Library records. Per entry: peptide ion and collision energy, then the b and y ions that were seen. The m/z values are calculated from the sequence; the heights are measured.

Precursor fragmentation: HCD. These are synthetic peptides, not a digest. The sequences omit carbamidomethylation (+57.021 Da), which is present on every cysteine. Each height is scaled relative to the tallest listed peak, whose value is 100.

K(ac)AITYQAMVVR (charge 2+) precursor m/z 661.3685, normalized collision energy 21
175.119	8 y1
242.150	58 b2
274.187	19 y2
355.234	63 b3
373.256	12 y3
456.282	19 b4
504.296	11 y4
540.797	6 y9 2+
575.333	19 y5
619.345	11 b5
703.392	29 y6
747.404	7 b6
818.441	5 b7
866.455	43 y7
949.481	9 b8
967.503	100 y8
1048.550	9 b9
1080.587	74 y9
1147.618	5 b10
1151.624	8 y10

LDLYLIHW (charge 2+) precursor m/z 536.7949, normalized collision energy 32
205.097	21 y1
229.118	48 b2
342.156	100 y2
455.240	19 y3
568.324	22 y4
731.388	37 y5
844.472	24 y6
959.499	31 y7

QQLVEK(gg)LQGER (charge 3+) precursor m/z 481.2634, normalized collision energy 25
175.119	7 y1
245.124	5 y4 2+
257.124	8 b2
301.666	6 y5 2+
304.162	4 y2
361.183	75 y3
370.208	4 b3
420.732	3 b6 2+
422.735	25 y6 2+
477.274	3 b7 2+
487.257	27 y7 2+
489.242	100 y4
536.791	30 y8 2+
541.304	1 b8 2+
593.333	24 y9 2+
598.320	6 b5
602.326	39 y5
657.362	1 y10 2+
840.457	1 b6
844.464	4 y6
973.506	4 y7

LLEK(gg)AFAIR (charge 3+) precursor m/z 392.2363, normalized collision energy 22
175.119	22 y1
227.175	42 b2
253.658	14 y4 2+
288.203	36 y2
299.682	10 b4 2+
356.218	4 b3
359.240	100 y3
408.734	14 b6 2+
410.245	16 y6 2+
474.767	41 y7 2+
506.309	80 y4
531.309	58 y8 2+
577.346	40 y5
598.356	5 b4
669.393	21 b5

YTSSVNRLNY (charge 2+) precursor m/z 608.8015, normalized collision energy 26
182.081	7 y1
265.118	33 b2
296.124	9 y2
409.208	2 y3
439.182	2 b4
476.746	3 y8 2+
518.265	7 b9 2+
527.270	3 y9 2+
565.309	4 y4
679.352	26 y5
778.421	14 y6
808.395	5 b7
865.453	21 y7
921.479	11 b8
952.485	100 y8
1035.522	7 b9
1053.532	18 y9

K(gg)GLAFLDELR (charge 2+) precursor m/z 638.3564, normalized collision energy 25
175.119	12 y1
288.203	23 y2
300.167	28 b2
413.251	76 b3
417.246	23 y3
484.288	61 b4
532.273	32 y4
631.356	41 b5
645.357	56 y5
744.440	23 b6
792.425	89 y6
859.467	18 b7
863.462	100 y7
976.546	56 y8
988.510	19 b8
1033.568	35 y9
1101.594	8 b9

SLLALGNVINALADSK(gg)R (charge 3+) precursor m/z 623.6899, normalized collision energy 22
201.123	36 b2
314.207	29 b3
345.680	2 y5 2+
385.245	29 b4
402.222	2 y6 2+
417.257	1 y2
437.741	1 y7 2+
494.762	3 y8 2+
498.329	19 b5
504.289	4 y3
551.304	8 y9 2+
555.350	2 b6
600.838	3 y10 2+
619.316	11 y4
657.860	10 y11 2+
686.371	100 y12 2+
690.353	20 y5
742.913	66 y13 2+
768.461	4 b8
778.431	83 y14 2+
803.437	6 y6
834.973	72 y15 2+
874.474	3 y7
881.545	1 b9
988.517	7 y8
1066.625	4 b11
1101.601	2 y9

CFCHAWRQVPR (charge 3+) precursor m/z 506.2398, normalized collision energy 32
175.119	12 y1
272.172	8 y2
308.106	8 b2
328.204	4 y5 2+
371.240	2 y3
421.243	15 y6 2+
456.762	32 y7 2+
468.137	5 b3
499.299	6 y4
509.710	2 b7 2+
525.291	45 y8 2+
573.740	2 b8 2+
605.307	100 y9 2+
623.274	2 b9 2+
676.233	2 b5
678.841	34 y10 2+

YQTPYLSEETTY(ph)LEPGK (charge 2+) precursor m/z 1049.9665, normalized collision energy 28
147.113	4 y1
292.129	59 b2
301.187	100 y3
393.177	29 b3
430.230	13 y4
543.314	7 y5
766.377	7 b6
853.882	49 y14 2+
887.391	4 y7
904.406	32 y15 2+
988.439	20 y8
1117.481	6 y9
1246.524	6 y10
1333.556	49 y11
1446.640	22 y12
1706.756	36 y14

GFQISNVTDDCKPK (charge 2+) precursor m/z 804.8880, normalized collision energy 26
147.113	2 y1
205.097	20 b2
244.166	30 y2
333.156	77 b3
372.261	6 y3
446.240	17 b4
532.291	19 y4
533.272	10 b5
582.272	7 y10 2+
638.814	19 y11 2+
647.318	18 y5
702.843	26 y12 2+
746.383	14 b7
762.345	8 y6
776.377	3 y13 2+
847.431	3 b8
863.393	55 y7
962.461	25 y8
1076.504	36 y9
1077.485	6 b10
1163.536	100 y10
1276.620	40 y11
1365.610	9 b12
1404.679	5 y12